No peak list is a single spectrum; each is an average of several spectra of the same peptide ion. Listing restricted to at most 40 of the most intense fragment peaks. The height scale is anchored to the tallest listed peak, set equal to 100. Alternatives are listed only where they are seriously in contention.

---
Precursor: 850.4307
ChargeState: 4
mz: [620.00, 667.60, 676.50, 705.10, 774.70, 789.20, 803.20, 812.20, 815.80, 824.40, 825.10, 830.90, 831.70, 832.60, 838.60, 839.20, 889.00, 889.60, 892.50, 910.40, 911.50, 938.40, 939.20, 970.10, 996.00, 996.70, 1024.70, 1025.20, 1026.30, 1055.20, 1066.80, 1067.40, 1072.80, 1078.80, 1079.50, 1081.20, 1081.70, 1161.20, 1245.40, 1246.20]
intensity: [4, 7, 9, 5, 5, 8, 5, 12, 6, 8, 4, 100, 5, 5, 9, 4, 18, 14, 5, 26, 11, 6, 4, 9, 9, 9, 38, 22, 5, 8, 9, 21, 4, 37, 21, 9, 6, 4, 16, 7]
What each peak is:
mz,ion
676.50,b13(2+)
705.10,b14(2+)
812.20,b16(2+)
830.90,y23(3+)
838.60,y15(2+)
889.00,y16(2+)
892.50,b9-H2O
910.40,b9
911.50,b9 13C
938.40,y17(2+)
970.10,b27(3+)
996.00,y18(2+)
1024.70,y19(2+)
1055.20,b30(3+)
1078.80,b31(3+) or b11
1081.20,y20(2+)
1161.20,y21(2+)
1245.40,y23(2+)
Call: SIGTITHSIPAC[Carbamidomethyl]IGDVTVNSQQLDKDRPASAF
Confidence: probable
Not ruled out: none found
Calculated monoisotopic mass: 3397.6936 Da
Matched intensity: 64%
Backbone bonds with an ion: 10 of 31
Residues whose order the peaks leave open: S1-I9, P10-A11, V18-R27, P28-S30, A31-F32

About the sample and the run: The biological source of the sample is Rattus norvegicus. Method used for fragmentation: CID. The fragment scans are low resolution (about ±0.5 m/z).